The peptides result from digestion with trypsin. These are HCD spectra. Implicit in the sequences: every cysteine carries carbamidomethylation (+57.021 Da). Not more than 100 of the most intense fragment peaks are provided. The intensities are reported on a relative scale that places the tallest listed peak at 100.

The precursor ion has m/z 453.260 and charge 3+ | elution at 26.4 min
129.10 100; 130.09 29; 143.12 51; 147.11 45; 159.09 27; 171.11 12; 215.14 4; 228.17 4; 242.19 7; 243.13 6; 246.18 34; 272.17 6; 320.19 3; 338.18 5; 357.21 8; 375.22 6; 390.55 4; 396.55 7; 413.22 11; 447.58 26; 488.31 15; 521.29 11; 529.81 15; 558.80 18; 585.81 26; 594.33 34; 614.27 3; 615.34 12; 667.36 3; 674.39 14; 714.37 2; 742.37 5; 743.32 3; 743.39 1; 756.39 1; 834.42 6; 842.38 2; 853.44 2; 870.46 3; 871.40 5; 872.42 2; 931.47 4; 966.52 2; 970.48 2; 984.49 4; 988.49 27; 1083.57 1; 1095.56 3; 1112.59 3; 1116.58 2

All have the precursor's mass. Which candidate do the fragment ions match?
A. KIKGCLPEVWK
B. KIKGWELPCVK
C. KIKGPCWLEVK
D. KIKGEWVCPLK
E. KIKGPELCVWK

Answer: C
The b and y ions that match come to 7 for A, 9 for B, 14 for C, 7 for D and 8 for E.

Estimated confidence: 0.99
Peak annotations: y1+ at 147.11, y2+ at 246.18, y3+ at 375.22, y4+ at 488.31, y5+ at 674.39, y6+ at 834.42, y7+ at 931.47, y8+ at 988.49, y9+ at 1116.58, y9++ at 558.80, y10++ at 615.34, b2+ at 242.19, b7+ at 870.46, b9+ at 1112.59, y1-H2O+ at 129.10, y1-NH3+ at 130.09, y2-H2O+ at 228.17, y3-H2O+ at 357.21, y8-H2O+ at 970.48, b6-NH3+ at 667.36, b7-NH3+ at 853.44, b8-NH3+ at 966.52, b9-NH3+ at 1095.56, precursor-NH3+++ at 447.58, LE-CO internal at 215.14, LE internal at 243.13, Imm-W at 159.09